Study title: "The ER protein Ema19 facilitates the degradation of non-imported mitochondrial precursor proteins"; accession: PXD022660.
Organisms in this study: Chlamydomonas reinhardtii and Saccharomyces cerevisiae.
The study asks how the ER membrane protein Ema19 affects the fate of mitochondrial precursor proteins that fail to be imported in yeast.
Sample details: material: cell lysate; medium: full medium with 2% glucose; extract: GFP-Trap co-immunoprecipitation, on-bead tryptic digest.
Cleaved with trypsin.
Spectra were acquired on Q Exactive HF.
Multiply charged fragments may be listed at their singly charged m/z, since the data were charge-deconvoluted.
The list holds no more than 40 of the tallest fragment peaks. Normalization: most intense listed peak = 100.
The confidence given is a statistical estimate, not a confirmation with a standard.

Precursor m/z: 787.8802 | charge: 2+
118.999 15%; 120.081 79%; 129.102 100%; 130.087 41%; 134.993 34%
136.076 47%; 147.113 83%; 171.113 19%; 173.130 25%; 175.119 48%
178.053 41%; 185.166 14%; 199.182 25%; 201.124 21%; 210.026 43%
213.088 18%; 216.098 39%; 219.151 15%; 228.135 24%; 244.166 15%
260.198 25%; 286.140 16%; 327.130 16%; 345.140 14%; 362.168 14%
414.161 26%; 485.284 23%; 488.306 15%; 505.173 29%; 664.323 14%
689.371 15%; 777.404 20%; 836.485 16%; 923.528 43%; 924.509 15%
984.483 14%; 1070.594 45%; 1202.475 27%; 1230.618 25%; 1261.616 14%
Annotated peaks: 120.08 [immonium F]; 129.10 [y1-18]; 130.09 [y1-17]; 136.08 [immonium Y]; 147.11 [y1]; 213.09 [b2-18]; 216.10 [TN internal]; 260.20 [y2]; 327.13 [b3-18]; 345.14 [b3]; 488.31 [y4]; 505.17 [b4]; 664.32 [y11-17^2]; 836.49 [y7]; 923.53 [y8]; 1070.59 [y9]; 1202.48 [b10]; 1230.62 [y10]
Best hit: (ac)-STNC(cam)FSGYKDLIK (99%)
Chemical formula: C69H107N17O23S
Share of listed intensity explained: 58%
Protein: tRNA (adenine(58)-N(1))-methyltransferase catalytic subunit TRM61 (GCD14, P46959)
Protein's organism: Saccharomyces cerevisiae